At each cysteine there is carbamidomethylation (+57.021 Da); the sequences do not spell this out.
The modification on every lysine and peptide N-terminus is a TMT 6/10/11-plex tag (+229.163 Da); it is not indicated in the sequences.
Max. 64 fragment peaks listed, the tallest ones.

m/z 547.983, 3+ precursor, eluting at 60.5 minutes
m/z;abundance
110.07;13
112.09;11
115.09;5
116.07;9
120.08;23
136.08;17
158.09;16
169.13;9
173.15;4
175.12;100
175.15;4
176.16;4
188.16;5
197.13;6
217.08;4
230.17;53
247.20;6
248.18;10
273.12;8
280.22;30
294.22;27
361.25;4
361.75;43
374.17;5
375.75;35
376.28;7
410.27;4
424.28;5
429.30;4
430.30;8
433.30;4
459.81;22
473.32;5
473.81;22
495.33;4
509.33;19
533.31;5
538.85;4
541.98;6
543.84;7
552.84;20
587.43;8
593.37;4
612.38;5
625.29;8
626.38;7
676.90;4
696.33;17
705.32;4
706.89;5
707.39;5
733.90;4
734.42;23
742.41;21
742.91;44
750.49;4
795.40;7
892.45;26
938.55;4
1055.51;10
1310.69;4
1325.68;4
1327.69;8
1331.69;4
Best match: KYPVASFTDR [very high]
PTMs: only the fixed ones
Share of listed intensity explained: 61%
Backbone bonds with an ion: 9 of 9
Neutral mass: 1640.927 Da
Peaks accounted for:
112.09  imm(R-NH3)
120.08  imm(F)
136.08  imm(Y)
158.09  y1-NH3
169.13  int PV-CO
175.12  y1
197.13  int PV
217.08  int TD
230.17  whole tag
273.12  y2-NH3
294.22  b1 2+
374.17  y3-NH3
375.75  b2 2+
424.28  b3 2+
473.81  b4 2+
509.33  b5 2+
541.98  p-H2O 3+
543.84  b6-H2O 2+
552.84  b6 2+
587.43  b1
625.29  y5
626.38  b7 2+
676.90  b8 2+
696.33  y6
734.42  b9 2+
750.49  b2
795.40  y7
892.45  y8
1055.51  y9

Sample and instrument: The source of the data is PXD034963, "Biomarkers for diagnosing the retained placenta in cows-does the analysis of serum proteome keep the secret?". The specimen is from Bos taurus. The study asked whether the serum proteome of dairy cows reveals biomarkers of retained placenta. Serum collected 12-24 h after calving from 9 cows with retained placenta and 6 with physiologic puerperium was compared by TMT-labelled LC-MS/MS, with each run holding five samples plus a pooled internal standard. Conditions of this sample: material: serum; time: 12-24 h after calving; mixed groups: retained placenta and physiologic puerperium samples plus pooled internal standard. The protease used was trypsin. The mass spectrometer was Q Exactive.